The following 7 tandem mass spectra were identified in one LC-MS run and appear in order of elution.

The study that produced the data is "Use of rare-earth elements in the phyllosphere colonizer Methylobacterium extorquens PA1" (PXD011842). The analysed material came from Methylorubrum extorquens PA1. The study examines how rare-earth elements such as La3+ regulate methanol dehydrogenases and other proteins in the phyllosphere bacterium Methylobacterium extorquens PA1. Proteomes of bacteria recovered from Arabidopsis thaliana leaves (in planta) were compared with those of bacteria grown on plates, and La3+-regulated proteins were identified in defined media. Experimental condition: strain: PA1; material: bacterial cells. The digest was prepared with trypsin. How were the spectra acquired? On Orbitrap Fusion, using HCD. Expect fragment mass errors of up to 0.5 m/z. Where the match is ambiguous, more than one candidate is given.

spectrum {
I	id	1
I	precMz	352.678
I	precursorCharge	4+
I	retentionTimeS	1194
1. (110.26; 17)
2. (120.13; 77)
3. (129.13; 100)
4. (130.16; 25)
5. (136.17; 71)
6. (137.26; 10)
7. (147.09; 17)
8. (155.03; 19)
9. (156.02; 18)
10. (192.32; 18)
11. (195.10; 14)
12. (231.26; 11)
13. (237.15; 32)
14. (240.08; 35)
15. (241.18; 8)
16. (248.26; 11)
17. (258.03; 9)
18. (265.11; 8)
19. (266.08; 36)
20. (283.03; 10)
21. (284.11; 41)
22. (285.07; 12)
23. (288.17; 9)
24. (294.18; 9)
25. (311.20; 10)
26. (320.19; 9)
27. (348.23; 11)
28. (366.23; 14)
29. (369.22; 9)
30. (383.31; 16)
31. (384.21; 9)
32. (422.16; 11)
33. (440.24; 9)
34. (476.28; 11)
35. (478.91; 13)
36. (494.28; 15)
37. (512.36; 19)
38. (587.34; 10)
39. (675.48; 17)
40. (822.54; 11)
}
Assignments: 147.09 [y1]; 284.11 [y2]; 383.31 [y3]; 192.32 [y3^2+]; 512.36 [y4]; 675.48 [y5]; 822.54 [y6]; 258.03 [b2]; 129.13 [y1-H2O]; 266.08 [y2-H2O]; 366.23 [y3-NH3]; 494.28 [y4-H2O]; 240.08 [b2-H2O]; 311.20 [b3-H2O]; 110.26 [H immonium]; 120.13 [F immonium]; 136.17 [Y immonium]
Rank 1: EQAEKFYEVHK (almost certain)
Modified residues: none | Formula: C64H94N16O20

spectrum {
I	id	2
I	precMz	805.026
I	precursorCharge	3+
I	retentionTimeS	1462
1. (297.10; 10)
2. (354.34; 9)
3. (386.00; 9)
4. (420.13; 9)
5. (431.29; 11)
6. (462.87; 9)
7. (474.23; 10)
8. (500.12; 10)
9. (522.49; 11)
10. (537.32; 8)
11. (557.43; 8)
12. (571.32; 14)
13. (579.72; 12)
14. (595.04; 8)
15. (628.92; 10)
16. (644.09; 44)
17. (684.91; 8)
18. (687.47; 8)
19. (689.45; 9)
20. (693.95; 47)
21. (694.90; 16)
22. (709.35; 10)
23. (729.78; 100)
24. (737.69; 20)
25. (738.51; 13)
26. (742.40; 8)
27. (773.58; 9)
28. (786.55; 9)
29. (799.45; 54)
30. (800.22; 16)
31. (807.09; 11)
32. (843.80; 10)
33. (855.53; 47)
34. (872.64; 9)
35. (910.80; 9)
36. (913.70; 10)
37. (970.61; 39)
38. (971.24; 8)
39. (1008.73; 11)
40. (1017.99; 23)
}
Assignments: 474.23 [y4]; 693.95 [y12^2+]; 729.78 [y19^3+]; 431.29 [b4]; 970.61 [b17^2+]; 571.32 [y5-H2O]; 684.91 [y12-H2O^2+]; 799.45 [p-H2O^3+]
Rank 1: (pyro)-QDFGQQPQDGRENQGRDNQGR (highly likely)
Modified residues: cyclisation to pyroglutamate on the N-terminus | Formula: C95H145N37O38

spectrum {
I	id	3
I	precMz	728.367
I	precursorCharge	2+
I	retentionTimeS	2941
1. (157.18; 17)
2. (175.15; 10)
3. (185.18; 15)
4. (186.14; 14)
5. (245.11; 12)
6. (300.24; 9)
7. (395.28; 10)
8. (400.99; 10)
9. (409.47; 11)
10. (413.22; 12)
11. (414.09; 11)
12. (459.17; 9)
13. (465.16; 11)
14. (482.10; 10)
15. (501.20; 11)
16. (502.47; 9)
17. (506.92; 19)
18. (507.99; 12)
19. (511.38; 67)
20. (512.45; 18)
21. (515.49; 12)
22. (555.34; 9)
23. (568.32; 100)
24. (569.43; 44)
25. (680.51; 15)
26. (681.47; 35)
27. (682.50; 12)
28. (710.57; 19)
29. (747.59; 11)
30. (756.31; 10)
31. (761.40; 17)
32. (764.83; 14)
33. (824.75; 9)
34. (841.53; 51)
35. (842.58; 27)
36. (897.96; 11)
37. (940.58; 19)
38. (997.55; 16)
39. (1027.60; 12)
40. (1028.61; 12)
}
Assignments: 175.15 [y1]; 511.38 [y5]; 568.32 [y6]; 681.47 [y7]; 841.53 [y8]; 940.58 [y9]; 1027.60 [y10]; 185.18 [b2]; 300.24 [b3]; 157.18 [a2 or y1-H2O]; 512.45 [y5 iso1]; 569.43 [y6 iso1]; 682.50 [y7 iso1]; 842.58 [y8 iso1]
Rank 1: LADESVC(cam)IGPPAAR (almost certain)
Modified residues: carbamidomethylation on C7 | Formula: C61H102N18O21S

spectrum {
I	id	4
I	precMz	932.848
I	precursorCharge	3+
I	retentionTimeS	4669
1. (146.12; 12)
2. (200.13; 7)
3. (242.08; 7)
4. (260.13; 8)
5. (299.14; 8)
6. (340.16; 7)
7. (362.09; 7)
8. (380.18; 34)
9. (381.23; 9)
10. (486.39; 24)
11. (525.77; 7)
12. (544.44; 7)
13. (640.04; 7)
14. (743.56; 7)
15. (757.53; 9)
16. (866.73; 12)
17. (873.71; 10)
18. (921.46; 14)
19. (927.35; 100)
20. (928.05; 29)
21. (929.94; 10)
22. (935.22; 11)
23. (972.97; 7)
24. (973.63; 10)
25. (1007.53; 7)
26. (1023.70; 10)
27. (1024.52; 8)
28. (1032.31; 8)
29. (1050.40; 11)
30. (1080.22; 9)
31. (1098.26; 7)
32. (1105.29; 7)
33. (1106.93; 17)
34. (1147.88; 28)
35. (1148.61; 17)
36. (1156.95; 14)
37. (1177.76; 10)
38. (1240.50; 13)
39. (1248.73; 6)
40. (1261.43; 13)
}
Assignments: 260.13 [y2]; 486.39 [y4]; 525.77 [y9^2+]; 1177.76 [y11]; 1248.73 [y12]; 866.73 [y25^3+]; 200.13 [b2]; 299.14 [b3]; 1050.40 [b21^2+]; 1106.93 [b22^2+ or y10]
Rank 1: QAVENDVHIVGVSSLAAGHLTLVPELK (highly likely)
Modified residues: none | Formula: C124H206N34O39

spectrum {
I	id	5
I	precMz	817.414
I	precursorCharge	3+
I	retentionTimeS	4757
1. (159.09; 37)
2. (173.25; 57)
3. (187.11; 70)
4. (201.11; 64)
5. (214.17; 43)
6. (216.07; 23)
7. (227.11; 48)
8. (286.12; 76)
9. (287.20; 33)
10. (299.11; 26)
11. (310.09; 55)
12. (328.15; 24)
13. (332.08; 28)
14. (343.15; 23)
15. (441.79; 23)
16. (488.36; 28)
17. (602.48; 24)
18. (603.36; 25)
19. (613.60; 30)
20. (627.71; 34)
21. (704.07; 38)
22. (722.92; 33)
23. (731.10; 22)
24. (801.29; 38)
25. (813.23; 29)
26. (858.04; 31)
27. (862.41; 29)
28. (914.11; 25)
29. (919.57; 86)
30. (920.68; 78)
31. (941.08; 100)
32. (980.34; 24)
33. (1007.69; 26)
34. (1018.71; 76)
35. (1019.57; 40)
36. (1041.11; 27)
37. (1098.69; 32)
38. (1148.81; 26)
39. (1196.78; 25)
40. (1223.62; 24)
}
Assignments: 488.36 [y4]; 603.36 [y5]; 919.57 [y8]; 1018.71 [y9]; 722.92 [y13^2+]; 187.11 [b2]; 286.12 [b3]; 602.48 [b6]; 159.09 [a2]; 1019.57 [y9 iso1]
Rank 1: SVVVGC(cam)GAYLPETVVTNTDLAER (highly likely)
Modified residues: carbamidomethylation on C6 | Formula: C105H172N28O37S

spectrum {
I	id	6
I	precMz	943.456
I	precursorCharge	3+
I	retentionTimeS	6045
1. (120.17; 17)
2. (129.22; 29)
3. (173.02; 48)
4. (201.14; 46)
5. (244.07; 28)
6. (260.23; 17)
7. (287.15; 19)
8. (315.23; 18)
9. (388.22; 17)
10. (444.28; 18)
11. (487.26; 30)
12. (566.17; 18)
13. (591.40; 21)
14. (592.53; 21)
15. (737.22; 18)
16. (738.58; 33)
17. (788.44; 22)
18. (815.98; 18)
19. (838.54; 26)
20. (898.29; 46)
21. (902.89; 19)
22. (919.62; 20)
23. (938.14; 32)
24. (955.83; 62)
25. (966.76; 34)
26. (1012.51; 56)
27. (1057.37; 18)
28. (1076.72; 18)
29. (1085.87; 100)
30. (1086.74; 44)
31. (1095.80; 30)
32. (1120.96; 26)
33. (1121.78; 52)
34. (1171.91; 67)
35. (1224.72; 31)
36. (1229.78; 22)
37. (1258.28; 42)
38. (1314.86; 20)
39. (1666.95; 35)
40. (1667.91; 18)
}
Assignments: 260.23 [y2]; 444.28 [y4]; 591.40 [y5]; 738.58 [y6]; 966.76 [y8]; 1095.80 [y9]; 1224.72 [y10]; 1666.95 [y14]; 898.29 [y15^2+]; 955.83 [y16^2+]; 1012.51 [y17^2+]; 1085.87 [y18^2+]; 1120.96 [y19^2+]; 1171.91 [y20^2+]; 1314.86 [y23^2+]; 201.14 [b2]; 315.23 [b3]; 487.26 [b5]; 919.62 [b9]; 129.22 [y1-H2O]; 1076.72 [y18-H2O^2+]; 788.44 [b8-H2O]; 287.15 [a3]; 120.17 [F immonium]; 1667.91 [y14 iso1]
Rank 1: AENGDTAFLDKPESEEEEVFFALLK (almost certain)
Modified residues: none | Formula: C127H190N28O45

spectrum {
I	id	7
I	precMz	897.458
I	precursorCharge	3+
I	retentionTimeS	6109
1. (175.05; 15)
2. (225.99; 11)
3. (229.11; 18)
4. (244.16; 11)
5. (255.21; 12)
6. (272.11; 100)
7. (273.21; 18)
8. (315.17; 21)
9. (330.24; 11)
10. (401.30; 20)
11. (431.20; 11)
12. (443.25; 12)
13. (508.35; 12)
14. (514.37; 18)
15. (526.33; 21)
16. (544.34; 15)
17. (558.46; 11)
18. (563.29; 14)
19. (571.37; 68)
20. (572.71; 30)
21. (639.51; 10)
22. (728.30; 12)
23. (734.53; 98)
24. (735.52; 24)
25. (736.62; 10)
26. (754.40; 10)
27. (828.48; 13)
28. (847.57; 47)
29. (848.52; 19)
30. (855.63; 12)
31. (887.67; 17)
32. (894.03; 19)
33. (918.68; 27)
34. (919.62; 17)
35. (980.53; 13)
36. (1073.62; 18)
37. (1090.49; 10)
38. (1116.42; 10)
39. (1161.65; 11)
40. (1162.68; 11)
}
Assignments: 175.05 [y1]; 272.11 [y2]; 401.30 [y3]; 514.37 [y4]; 571.37 [y5]; 734.53 [y6]; 847.57 [y7]; 918.68 [y8]; 1161.65 [y10]; 229.11 [b2]; 443.25 [b4]; 544.34 [b5]; 255.21 [y2-NH3]; 894.03 [y17-H2O^2+]; 526.33 [b5-H2O]; 639.51 [b6-H2O]; 754.40 [b7-H2O]; 735.52 [y6 iso1]; 848.52 [y7 iso1]; 919.62 [y8 iso1]
Rank 1: LDITTLDGGSAGSVELNEAIYGLEPR (highly likely)
Modified residues: none | Formula: C116H188N30O43